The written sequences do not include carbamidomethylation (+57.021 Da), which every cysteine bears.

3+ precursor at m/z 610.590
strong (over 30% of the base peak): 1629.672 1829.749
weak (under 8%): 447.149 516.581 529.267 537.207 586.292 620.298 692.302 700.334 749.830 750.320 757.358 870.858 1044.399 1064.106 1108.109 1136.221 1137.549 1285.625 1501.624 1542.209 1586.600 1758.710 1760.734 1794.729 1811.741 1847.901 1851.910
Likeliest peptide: AEMDDMKDHGGGGGPEAR
Confidence: 99%
Other possibilities: -
Chemical formula: C71H112N24O29S2
Explained intensity: 84%
Bonds covered: 9 of 17
Source protein: Microtubule cross-linking factor 2 (Mtcl2, E1U8D0)
Position in protein: 474-491
Organism: Mus musculus
Fragment annotation:
529.267: y5
586.292: y6
700.334: y8
757.358: y9
1137.549: y12
692.302: y14++
749.830: y15++
1629.672: y16
1758.710: y17
447.149: b4
537.207: b9++
870.858: y17-H2O++
1829.749: precursor

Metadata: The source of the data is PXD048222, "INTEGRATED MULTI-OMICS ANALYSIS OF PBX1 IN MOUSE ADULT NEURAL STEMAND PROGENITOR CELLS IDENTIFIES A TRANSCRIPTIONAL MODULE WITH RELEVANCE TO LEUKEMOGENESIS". The sample comes from Mus musculus. The study examines how the transcription factor PBX1 acts in adult mouse neurogenesis, combining ChIP-seq, ATAC-seq, RNA-seq and spatial transcriptomics. Mass spectrometry was used to validate predicted PBX1 interaction partners, such as the class I bHLH proteins TCF3, TCF4 and TCF12, in adult neural stem and progenitor cells. Proteins were subjected to digestion with trypsin. Instrument for these spectra: timsTOF Pro 2. Fragment peaks have been charge-reduced to 1+ wherever their charge could be determined.